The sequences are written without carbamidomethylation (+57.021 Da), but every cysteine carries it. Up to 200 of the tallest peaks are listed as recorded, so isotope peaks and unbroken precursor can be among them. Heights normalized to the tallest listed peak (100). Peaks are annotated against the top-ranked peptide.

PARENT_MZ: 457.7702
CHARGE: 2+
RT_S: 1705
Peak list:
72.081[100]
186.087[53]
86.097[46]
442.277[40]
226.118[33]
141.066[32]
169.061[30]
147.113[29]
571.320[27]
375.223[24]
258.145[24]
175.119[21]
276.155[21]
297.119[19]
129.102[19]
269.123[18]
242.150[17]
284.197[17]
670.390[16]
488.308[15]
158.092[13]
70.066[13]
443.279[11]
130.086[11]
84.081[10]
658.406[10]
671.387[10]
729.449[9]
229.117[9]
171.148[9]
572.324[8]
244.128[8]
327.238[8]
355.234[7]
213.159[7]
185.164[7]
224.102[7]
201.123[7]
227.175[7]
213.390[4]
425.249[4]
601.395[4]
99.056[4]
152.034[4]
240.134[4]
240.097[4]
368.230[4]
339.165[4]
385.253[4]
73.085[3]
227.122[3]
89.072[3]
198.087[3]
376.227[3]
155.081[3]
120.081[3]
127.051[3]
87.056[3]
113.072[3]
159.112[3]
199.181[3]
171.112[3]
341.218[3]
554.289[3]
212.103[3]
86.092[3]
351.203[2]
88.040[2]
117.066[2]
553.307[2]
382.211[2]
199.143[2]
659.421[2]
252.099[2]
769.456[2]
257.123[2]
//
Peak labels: [(147.113, "y1"), (276.155, "y2"), (375.223, "y3"), (488.308, "y4"), (601.395, "y5"), (658.406, "y6"), (729.449, "y7"), (186.087, "b2"), (257.123, "b3"), (129.102, "y1-H2O"), (130.086, "y1-NH3"), (258.145, "y2-H2O"), (169.061, "b2-NH3"), (240.097, "b3-NH3"), (297.119, "b4-NH3"), (158.092, "a2"), (171.112, "GL internal"), (185.164, "IV-CO internal"), (199.181, "LI-CO internal"), (201.123, "VE-CO internal"), (213.159, "IV internal"), (227.175, "LI internal"), (229.117, "VE internal"), (242.150, "AGL internal"), (284.197, "GLI internal"), (355.234, "AGLI internal"), (72.081, "immonium V"), (84.081, "immonium K-NH3"), (86.097, "immonium L/I"), (87.056, "immonium N"), (73.085, "immonium V M+1"), (376.227, "y3 M+1")]
Leading candidate: ANAGLIVEK
Probability: 0.99
PTMs: none
Chemical formula: C40H71N11O13
Monoisotopic mass: 913.5233 Da
Error: +2.8 ppm
Intensity explained: 61%
Backbone bonds with an ion: 7 of 8

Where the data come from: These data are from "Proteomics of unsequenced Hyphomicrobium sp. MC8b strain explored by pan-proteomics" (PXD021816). The material is from Hyphomicrobium sp. MC8b. The proteins were cleaved with trypsin. Tandem mass spectra were obtained on Q Exactive HF.